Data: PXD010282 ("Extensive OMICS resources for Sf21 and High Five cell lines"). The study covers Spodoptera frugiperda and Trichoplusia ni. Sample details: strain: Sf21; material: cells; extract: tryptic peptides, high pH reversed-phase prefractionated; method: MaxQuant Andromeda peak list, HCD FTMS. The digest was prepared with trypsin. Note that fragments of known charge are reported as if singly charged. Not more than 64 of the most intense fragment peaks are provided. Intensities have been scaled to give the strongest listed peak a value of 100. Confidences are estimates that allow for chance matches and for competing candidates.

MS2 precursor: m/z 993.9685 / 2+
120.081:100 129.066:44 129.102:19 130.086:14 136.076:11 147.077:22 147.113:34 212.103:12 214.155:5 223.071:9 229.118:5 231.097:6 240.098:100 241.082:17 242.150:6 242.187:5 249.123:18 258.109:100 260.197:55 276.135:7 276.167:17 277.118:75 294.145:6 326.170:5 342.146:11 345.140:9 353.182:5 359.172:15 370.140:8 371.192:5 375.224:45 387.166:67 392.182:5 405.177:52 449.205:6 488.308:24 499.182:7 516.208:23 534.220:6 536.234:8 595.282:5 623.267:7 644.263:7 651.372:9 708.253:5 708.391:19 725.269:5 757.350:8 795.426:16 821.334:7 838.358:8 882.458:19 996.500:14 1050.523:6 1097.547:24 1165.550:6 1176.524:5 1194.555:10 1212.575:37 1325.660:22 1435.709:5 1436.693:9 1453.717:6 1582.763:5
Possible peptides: {"EQFEQLDTNSSGYIDLK": 0.99}
PTMs: none
Chemical formula: C86H131N21O33
Bond coverage: 15 of 16
Taxon: Spodoptera frugiperda
Measured neutral mass: 1985.922 Da
Order taken from the database: E1-Q2
Fragment ions: 120.08 (immonium F), 129.10 (y1-H2O), 130.09 (y1-NH3), 136.08 (immonium Y), 147.11 (y1), 214.16 (int(QL-CO)), 229.12 (int(LD)), 240.10 (b2-H2O), 241.08 (b2-NH3), 242.15 (int(QL)), 242.19 (y2-H2O), 249.12 (int(FE-CO)), 258.11 (b2), 260.20 (y2), 276.14 (int(QF)), 277.12 (int(FE)), 353.18 (int(EQL-H2O)), 371.19 (int(EQL)), 375.22 (y3), 387.17 (b3-H2O), 392.18 (int(YID)), 405.18 (b3), 449.21 (int(GYID)), 488.31 (y4), 516.21 (b4-H2O), 534.22 (b4), 644.26 (b5-H2O), 651.37 (y5), 708.39 (y6), 757.35 (b6-H2O), 795.43 (y7), 882.46 (y8), 996.50 (y9), 1097.55 (y10), 1194.56 (y11-H2O), 1212.58 (y11), 1325.66 (y12), 1435.71 (y13-H2O), 1436.69 (y13-NH3), 1453.72 (y13), 1582.76 (y14)